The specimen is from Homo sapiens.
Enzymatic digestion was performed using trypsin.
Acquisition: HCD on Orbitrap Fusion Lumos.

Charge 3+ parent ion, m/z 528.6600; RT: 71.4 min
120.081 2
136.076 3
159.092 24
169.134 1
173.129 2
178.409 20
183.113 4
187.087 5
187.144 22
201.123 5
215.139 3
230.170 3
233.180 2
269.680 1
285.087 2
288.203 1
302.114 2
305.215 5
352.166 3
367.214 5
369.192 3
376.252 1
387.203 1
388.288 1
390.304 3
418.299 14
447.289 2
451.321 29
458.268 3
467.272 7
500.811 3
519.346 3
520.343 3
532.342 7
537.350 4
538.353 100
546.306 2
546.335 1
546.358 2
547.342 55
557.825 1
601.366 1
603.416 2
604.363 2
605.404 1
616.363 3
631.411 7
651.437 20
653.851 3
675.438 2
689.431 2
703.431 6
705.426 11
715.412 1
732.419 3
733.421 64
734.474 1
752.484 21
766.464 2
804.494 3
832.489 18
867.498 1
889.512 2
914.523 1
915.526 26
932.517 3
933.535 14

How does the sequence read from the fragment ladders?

The precursor at m/z 528.6600 with charge 3+ has a neutral mass of 1582.958 Da.

For the y series, read from the C-terminus and start from water plus a proton (19.018):
y1 451.321: +432.303 = K(+304.21)
y2 538.353: +87.032 = S
y3 651.437: +113.084 = L/I
y4 752.484: +101.047 = T
MH+ - last y ion: 831.48 = a gap (residues unknown)

b series, read from the N-terminus, beginning at a proton (1.007):
b1 418.299: +417.292 = L/I with the terminal +304.21
b2 547.342: +129.043 = E
b3 733.421: +186.079 = W
b4 832.489: +99.068 = V
b5 933.535: +101.046 = T
Subtract the last b ion from the whole peptide (MH+, less water): 632.42 = a gap (residues unknown)

For the matched peptide, [TMTpro]-LEWVTISK[TMTpro], the calculated mass is 1582.958 Da. The ladders do not distinguish L from I.

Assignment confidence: 99%
Labelled peaks: 451.321 y_1; 538.353 y_2; 269.680 y_2 2+; 651.437 y_3; 752.484 y_4; 418.299 b_1; 547.342 b_2; 733.421 b_3; 832.489 b_4; 933.535 b_5; 520.343 y_2-H2O; 734.474 y_4-H2O; 715.412 b_3-H2O; 915.526 b_5-H2O; 390.304 a_1; 519.346 a_2; 705.426 a_3; 804.494 a_4; 173.129 VT-CO internal; 183.113 VT-H2O internal; 187.144 TI-CO internal; 201.123 VT internal; 215.139 TI internal; 369.192 WVT-H2O internal; 387.203 WVT internal; 159.092 Imm-W; 305.215 whole tag